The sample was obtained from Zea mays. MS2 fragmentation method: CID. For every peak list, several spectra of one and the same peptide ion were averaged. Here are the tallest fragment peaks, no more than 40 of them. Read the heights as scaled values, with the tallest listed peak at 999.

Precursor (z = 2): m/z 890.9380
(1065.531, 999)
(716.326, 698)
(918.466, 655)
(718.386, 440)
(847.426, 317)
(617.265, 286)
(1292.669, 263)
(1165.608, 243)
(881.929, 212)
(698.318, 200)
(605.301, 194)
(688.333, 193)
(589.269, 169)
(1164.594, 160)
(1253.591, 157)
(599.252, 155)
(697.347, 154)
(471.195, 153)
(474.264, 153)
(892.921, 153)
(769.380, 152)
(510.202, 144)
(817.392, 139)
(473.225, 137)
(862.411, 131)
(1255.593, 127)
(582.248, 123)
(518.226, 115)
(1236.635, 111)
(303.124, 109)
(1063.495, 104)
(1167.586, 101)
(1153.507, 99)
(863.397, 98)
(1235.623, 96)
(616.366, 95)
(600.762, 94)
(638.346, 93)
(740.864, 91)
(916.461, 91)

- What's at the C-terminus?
  R = arginine.

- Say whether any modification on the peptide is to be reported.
  No reportable modification.

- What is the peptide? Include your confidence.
  GWGSTGAVFAELMEAVR
Confidence: 99%
Alternative assignments: none

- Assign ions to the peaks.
  303.124 internal-GSTG, 471.195 b5-H2O, 474.264 y4, 589.269 a7, 599.252 b7-H2O, 605.301 y5, 617.265 b7, 688.333 y13-H2O 2+, 697.347 y13 2+, 698.318 b8-H2O, 716.326 b8, 718.386 y6, 740.864 y14 2+, 769.380 y15 2+, 847.426 y7, 862.411 y16 2+, 863.397 b9, 881.929 prec-H2O 2+, 918.466 y8, 1063.495 b11, 1065.531 y9, 1164.594 y10, 1235.623 y11, 1236.635 y11 13C, 1292.669 y12

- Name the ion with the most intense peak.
  You are looking at y9 at m/z 1065.531, which corresponds to the last 9 residues (FAELMEAVR), charge 1+.

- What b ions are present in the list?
  b7, b8, b9 and b11.

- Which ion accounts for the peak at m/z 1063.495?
  m/z 1063.495 is identified as b11, representing the first 11 residues (GWGSTGAVFAE), charge 1+.